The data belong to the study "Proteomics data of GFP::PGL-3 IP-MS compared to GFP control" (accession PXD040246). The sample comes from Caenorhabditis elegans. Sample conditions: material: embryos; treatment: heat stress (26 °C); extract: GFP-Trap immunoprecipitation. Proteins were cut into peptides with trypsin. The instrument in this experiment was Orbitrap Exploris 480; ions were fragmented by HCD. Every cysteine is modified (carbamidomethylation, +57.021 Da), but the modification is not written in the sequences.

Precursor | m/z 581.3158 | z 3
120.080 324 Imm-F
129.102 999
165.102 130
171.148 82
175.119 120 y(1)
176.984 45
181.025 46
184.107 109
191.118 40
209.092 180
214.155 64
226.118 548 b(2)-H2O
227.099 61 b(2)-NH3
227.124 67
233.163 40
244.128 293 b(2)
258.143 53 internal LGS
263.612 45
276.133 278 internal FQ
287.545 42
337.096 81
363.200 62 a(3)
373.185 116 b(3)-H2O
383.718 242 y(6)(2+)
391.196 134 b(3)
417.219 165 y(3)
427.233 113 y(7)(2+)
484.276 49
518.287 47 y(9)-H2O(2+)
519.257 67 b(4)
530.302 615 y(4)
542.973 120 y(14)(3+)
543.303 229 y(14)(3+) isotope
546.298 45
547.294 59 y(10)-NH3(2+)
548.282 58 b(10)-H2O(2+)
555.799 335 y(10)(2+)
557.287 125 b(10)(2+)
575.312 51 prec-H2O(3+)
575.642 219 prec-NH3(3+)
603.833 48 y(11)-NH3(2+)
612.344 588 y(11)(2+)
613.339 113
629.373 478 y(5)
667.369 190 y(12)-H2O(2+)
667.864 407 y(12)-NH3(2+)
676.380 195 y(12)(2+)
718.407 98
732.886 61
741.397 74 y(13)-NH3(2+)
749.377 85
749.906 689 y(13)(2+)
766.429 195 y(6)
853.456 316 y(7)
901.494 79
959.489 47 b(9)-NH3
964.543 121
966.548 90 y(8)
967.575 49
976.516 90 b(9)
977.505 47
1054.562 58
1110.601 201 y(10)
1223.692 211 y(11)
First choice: DKFQLGSLSHVLNQR
Confidence: 99%
Also possible: none in contention
Modified residues: none; Matched intensity: 75%; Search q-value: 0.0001; From protein: AP-3 complex subunit beta (apb-3, O45718); Protein positions: 573-587; Taxon: Caenorhabditis elegans